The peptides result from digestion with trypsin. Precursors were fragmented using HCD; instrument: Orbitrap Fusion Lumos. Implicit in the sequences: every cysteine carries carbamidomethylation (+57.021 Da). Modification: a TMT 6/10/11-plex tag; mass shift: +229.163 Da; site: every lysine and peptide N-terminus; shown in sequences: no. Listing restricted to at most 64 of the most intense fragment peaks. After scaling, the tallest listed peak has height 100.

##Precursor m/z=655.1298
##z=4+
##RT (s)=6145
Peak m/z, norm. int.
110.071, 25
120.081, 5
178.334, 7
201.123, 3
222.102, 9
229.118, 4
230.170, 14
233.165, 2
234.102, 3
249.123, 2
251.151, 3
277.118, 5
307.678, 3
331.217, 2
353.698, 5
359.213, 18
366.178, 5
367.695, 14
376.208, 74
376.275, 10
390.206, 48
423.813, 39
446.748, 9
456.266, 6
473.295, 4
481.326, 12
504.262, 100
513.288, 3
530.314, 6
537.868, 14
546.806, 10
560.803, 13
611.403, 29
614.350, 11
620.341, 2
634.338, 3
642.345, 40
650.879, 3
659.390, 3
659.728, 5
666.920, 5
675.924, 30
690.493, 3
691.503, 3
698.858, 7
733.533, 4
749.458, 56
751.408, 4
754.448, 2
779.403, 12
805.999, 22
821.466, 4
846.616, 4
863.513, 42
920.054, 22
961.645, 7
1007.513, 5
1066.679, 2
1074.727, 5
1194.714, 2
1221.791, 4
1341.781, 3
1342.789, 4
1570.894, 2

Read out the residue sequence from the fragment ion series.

Precursor at m/z 655.1298 and 4+, hence neutral mass 2616.490 Da.

y series, C-terminal end first, starting from the mass of water plus a proton (19.018):
y1 376.275: +357.257 = K(+229.16)
y2 733.533: +357.258 = K(+229.16)
y3 846.616: +113.083 = L/I
y4 961.645: +115.029 = D
y5 1074.727: +113.082 = L/I
y6 1221.791: +147.064 = F
Last y ion to MH+: 1395.71 = unidentified residues

b ladder, starting at 1.007 for a proton, read from the N-terminus:
b1 359.213: +358.206 = E with the terminal +229.16
b2 456.266: +97.053 = P
b3 642.345: +186.079 = W
b4 779.403: +137.058 = H
b6 1007.513: +228.110 = maybe D + L/I, or E + V, or M + P; order not shown

Across the two ladders, b 1007.513 to the complement of y 1221.791: 389.20 = unidentified residues

Reading, N- to C-terminus: EPWH[228.110][389.20]FLDLKK (unresolved stretches are given as masses). I and L are not distinguished.

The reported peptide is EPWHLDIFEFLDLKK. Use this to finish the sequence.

228.110 Da is LD, whose residues add up to 228.111.
389.20 Da is IFE, whose residues add up to 389.195.
Peptide mass: 2616.492 Da (calculated).

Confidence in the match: 99%
Explained peaks: imm. H at 110.07, imm. F at 120.08, LD-CO internal at 201.12, LD internal at 229.12, tag ion at 230.17, FE-CO internal at 249.12, HL internal at 251.15, FE internal at 277.12, a1 at 331.22, b1 at 359.21, HLD internal at 366.18, y1 at 376.28, b4 2+ at 390.21, y3 2+ at 423.81, b5 2+ at 446.75, b2 at 456.27, y4 2+ at 481.33, b6 2+ at 504.26, y5 2+ at 537.87, b7 2+ at 560.80, y6 2+ at 611.40, a3 at 614.35, b8 2+ at 634.34, b3 at 642.35, parent-NH3 4+ at 650.88, y12 3+ at 659.39, y12 3+ M+1 at 659.73, y7-H2O 2+ at 666.92, y7 2+ at 675.92, b9 2+ at 698.86, y2 at 733.53, y8 2+ at 749.46, a4 at 751.41, b4 at 779.40, y9 2+ at 806.00, y3 at 846.62, y10 2+ at 863.51, y11 2+ at 920.05, y4 at 961.65, b6 at 1007.51, y5 at 1074.73, y6 at 1221.79